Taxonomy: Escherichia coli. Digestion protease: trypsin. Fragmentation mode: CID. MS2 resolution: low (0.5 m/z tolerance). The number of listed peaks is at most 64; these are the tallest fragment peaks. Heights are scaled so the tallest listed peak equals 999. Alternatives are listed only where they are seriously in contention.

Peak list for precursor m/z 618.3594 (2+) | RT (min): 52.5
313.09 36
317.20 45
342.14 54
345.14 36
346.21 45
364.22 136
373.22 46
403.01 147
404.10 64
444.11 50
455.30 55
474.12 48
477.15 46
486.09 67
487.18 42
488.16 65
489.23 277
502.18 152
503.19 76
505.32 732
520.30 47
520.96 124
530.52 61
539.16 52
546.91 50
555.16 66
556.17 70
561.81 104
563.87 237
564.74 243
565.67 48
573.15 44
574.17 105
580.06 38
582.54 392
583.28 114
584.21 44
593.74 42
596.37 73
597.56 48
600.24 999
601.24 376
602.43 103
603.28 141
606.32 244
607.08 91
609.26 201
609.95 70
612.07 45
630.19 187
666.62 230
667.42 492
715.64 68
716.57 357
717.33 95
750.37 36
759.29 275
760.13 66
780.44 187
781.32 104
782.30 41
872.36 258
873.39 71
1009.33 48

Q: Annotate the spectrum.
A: b3-H2O 346.21, b3 364.22, b4 477.15, y4 486.09, y9 2+ 505.32, y5-H2O 555.16, y5-NH3 556.17, y10 2+ 561.81, y5 573.15, b5 606.32, precursor-H2O 2+ 609.26, y6 630.19, b7 750.37, y7 759.29, y7 isotope 760.13, y8 872.36, y8 isotope 873.39

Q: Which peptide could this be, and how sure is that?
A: IIHLEGSPLTR
Assignment confidence: very high, 99%
Not ruled out: -

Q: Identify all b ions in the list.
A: b3, b4, b5 and b7.

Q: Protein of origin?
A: Probable transporter YedE (yedE, P31064), residues 68 to 78.